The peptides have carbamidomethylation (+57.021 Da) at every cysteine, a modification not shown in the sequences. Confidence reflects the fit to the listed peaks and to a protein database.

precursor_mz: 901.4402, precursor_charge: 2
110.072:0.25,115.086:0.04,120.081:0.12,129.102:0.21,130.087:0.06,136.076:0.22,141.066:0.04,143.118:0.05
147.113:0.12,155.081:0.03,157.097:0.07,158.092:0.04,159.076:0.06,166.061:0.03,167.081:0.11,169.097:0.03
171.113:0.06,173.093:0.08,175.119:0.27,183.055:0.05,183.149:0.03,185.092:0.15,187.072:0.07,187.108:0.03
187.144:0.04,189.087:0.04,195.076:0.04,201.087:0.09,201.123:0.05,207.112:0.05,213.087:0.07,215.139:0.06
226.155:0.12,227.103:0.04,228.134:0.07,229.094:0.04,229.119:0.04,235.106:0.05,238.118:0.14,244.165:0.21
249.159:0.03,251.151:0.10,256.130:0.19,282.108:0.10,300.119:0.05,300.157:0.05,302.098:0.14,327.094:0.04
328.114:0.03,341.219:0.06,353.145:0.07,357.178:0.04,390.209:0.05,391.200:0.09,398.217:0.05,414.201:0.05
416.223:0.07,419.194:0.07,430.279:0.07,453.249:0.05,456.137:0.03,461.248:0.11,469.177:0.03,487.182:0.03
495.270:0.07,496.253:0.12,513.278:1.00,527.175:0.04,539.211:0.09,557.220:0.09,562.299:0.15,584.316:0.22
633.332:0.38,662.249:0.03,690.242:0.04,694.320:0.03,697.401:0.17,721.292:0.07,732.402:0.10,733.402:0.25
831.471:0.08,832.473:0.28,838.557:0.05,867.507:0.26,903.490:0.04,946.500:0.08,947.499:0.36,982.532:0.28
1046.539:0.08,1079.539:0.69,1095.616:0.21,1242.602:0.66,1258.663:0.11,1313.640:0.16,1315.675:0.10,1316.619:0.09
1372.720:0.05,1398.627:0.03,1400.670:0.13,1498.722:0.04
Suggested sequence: AEDNGGYIDGLLAPPGSR
Confidence: high
Modified residues: none; Chemical formula: C77H120N22O28; Theoretical neutral mass: 1800.8642 Da; Precursor mass error: +0.9 ppm; Backbone bonds with an ion: 11 of 17; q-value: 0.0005; Order not fixed by the main ion series: A1-E2, D3-N4, G6-Y7, G10-L11, P15-S17
Fragment annotation:
513.278	y5+
982.532	y10+
175.119	y1+
867.507	y9+
584.316	y6+
136.076	Imm-Y
1095.616	y11+
697.401	y7+
496.253	y5-NH3+
201.087	b2+
391.200	internal GGYI
173.093	a2+
416.223	y4+
495.270	y5-H2O+
1372.720	y14+
398.217	y4-H2O+
527.175	b6-NH3+
158.092	y1-NH3+
690.242	b7-NH3+
229.094	internal NGG
487.182	b5+

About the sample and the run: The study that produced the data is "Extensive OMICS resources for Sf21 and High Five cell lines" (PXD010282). The study covers Spodoptera frugiperda and Trichoplusia ni. Recorded for this sample: strain: Sf21; material: cells; extract: tryptic peptides, high pH reversed-phase prefractionated; method: MaxQuant Andromeda peak list, HCD FTMS. The sample was digested using trypsin. The software merged each recognised isotope cluster into one peak at charge 1.